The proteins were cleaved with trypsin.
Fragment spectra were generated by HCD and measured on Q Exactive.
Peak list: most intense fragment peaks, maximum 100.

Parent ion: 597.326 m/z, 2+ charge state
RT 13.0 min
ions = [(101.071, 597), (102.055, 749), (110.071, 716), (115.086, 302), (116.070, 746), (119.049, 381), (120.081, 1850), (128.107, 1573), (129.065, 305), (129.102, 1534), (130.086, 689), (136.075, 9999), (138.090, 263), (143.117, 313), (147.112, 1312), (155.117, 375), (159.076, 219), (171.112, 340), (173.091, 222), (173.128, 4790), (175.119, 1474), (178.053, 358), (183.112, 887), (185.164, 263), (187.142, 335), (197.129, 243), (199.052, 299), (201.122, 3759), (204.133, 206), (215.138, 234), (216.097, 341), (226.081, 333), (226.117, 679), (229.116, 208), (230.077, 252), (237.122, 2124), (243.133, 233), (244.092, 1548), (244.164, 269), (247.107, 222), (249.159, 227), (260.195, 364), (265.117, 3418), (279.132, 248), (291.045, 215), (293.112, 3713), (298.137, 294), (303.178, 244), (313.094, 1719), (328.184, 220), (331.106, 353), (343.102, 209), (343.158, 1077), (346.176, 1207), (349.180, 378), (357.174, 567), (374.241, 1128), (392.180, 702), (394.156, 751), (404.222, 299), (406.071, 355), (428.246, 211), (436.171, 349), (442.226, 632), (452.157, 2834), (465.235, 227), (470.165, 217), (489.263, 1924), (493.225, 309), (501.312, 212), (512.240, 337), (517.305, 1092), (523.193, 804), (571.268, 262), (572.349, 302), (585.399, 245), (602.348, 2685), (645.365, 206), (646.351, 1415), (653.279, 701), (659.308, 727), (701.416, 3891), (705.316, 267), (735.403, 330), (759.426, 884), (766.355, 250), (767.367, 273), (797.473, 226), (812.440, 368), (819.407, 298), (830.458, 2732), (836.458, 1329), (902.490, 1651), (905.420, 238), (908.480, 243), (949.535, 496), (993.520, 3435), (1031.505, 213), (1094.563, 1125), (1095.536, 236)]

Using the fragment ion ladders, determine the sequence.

A precursor at m/z 597.326 with charge 2+ means a neutral mass of 1192.637 Da.

Reading the y ions from the C-terminus, with water plus a proton (19.018) as the start:
y1 147.112: +128.094 = K
y2 260.195: +113.083 = L/I
y3 374.241: +114.046 = N
y4 489.263: +115.022 = D
y5 602.348: +113.085 = L/I
y6 701.416: +99.068 = V
y7 830.458: +129.042 = E
y8 993.520: +163.062 = Y
y9 1094.563: +101.043 = T
Final y -> MH+: 99.08 = V

b ladder, starting at 1.007 for a proton, read from the N-terminus:
b2 201.122: +200.115 = a gap that may be L/I + S, or T + V (this step gives no order)
b4 493.225: +292.103 = a gap that may be E + Y (this step gives no order)

Peptide match VTYEVIDNIK; calc. mass 1192.634 Da. The ladders do not distinguish L from I.

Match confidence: 0.99
Peaks accounted for: 102.055 -> immonium E; 129.102 -> y1-H2O+; 130.086 -> y1-NH3+; 136.075 -> immonium Y; 147.112 -> y1+; 173.128 -> a2+; 183.112 -> b2-H2O+; 201.122 -> b2+; 229.116 -> internal EV; 230.077 -> internal DN; 237.122 -> internal TY-CO; 247.107 -> internal TY-H2O; 260.195 -> y2+; 265.117 -> internal TY; 293.112 -> internal YE; 328.184 -> internal VID; 343.158 -> internal IDN; 346.176 -> b3-H2O+; 374.241 -> y3+; 392.180 -> internal YEV; 394.156 -> internal TYE; 442.226 -> internal VIDN; 465.235 -> a4+; 489.263 -> y4+; 493.225 -> b4+; 602.348 -> y5+; 701.416 -> y6+; 812.440 -> y7-H2O+; 830.458 -> y7+; 993.520 -> y8+; 1094.563 -> y9+